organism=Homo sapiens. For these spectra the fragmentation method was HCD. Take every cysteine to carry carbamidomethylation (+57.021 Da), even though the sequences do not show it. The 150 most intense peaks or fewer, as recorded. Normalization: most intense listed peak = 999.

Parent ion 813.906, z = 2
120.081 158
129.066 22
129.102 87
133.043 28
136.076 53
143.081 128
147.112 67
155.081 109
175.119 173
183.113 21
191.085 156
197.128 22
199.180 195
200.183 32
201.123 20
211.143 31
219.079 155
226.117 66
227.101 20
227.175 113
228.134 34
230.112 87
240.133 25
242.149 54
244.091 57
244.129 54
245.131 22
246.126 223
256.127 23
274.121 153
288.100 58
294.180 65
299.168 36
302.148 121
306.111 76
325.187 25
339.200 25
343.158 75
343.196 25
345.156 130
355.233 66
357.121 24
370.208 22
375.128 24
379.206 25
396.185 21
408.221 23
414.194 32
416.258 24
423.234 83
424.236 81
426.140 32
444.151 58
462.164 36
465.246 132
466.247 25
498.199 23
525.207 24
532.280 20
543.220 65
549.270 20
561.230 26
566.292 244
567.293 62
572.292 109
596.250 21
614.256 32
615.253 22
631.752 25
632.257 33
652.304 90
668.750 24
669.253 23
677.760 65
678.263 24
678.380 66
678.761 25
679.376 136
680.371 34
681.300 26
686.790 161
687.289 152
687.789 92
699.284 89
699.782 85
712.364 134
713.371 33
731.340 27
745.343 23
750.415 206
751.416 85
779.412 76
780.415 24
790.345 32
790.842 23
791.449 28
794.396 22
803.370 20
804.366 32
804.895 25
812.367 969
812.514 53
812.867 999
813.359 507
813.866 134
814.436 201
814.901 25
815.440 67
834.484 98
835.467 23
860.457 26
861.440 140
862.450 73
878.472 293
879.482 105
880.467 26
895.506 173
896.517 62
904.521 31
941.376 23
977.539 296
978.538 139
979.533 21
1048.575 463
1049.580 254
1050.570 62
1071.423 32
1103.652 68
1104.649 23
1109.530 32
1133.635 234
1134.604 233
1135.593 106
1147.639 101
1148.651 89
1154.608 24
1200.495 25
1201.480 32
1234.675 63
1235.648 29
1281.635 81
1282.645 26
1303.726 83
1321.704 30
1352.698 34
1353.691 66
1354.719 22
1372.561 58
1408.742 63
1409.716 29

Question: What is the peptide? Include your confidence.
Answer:
1. SMSSSVAVQAITGNFK, probability 0.90

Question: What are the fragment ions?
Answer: imm(F) (120.081); y1-H2O (129.102); y1 (147.112); a2 (191.085); b2 (219.079); b3-H2O (288.100); y2 (294.180); int AVQ (299.168); b3 (306.111); int AITG (343.196); int AVQA (370.208); b4-H2O (375.128); y3 (408.221); b5-H2O (462.164); y4 (465.246); y4 13C (466.247); y5-NH3 (549.270); b6-H2O (561.230); y5 (566.292); y5 13C (567.293); y6 (679.376); b8-H2O (731.340); y7 (750.415); y7 13C (751.416); y8-H2O (860.457); y8-NH3 (861.440); y8-NH3 13C (862.450); y8 (878.472); y8 13C (879.482); y9 (977.539); y9 13C (978.538); y10 (1048.575); y10 13C (1049.580); y11 (1147.639); y11 13C (1148.651); y12 (1234.675); y13 (1321.704); y14 (1408.742)

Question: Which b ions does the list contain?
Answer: b2 and b3.

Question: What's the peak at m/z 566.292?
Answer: The peak at m/z 566.292 is y5: the last 5 residues (TGNFK), charge 1+.

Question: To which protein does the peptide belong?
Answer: Nuclear pore complex protein Nup155 (NUP155, O75694), residues 1366 to 1381.

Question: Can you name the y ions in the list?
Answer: y1, y2, y3, y4, y5, y6, y7, y8, y9, y10, y11, y12, y13 and y14.